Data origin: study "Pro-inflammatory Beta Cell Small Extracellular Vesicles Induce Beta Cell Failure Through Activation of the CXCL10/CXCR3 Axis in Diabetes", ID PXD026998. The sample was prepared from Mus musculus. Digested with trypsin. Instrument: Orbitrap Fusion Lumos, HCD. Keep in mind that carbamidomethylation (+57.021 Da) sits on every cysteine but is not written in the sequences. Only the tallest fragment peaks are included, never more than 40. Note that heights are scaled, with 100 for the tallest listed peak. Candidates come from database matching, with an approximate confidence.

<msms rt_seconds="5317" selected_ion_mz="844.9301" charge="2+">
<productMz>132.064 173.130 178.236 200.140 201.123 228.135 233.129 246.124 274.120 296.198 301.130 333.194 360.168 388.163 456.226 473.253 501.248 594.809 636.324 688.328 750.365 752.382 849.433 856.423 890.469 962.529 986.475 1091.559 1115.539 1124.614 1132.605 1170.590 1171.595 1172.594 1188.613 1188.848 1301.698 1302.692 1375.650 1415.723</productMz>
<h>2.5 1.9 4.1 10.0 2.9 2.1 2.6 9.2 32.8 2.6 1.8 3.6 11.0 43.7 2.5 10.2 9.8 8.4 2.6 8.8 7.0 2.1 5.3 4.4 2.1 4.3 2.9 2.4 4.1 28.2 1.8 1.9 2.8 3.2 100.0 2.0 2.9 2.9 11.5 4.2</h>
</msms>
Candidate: SWNIPELVNM[Oxidation]GVWK, 0.99
Modified residues: oxidation on M10
Bonds covered: 8 of 13
Protein match: Complement C3 (C3, Q2UVX4)
Protein's organism: Bos taurus
Precursor neutral mass: 1687.846 Da
Marked peaks:
- int NI-CO, 200.140
- int NI, 228.135
- a_2, 246.124
- b_2, 274.120
- int WN, 301.130
- y_2, 333.194
- a_3, 360.168
- b_3, 388.163
- y_8-NH3^2, 473.253
- b_4, 501.248
- y_10^2, 594.809
- y_5, 636.324
- y_6, 750.365
- y_7, 849.433
- y_9, 1091.559
- y_10-CH4SO, 1124.614
- y_10-H2O, 1170.590
- y_10-NH3, 1171.595
- y_10-NH3 M+1, 1172.594
- y_10, 1188.613
- y_11, 1301.698
- y_11 M+1, 1302.692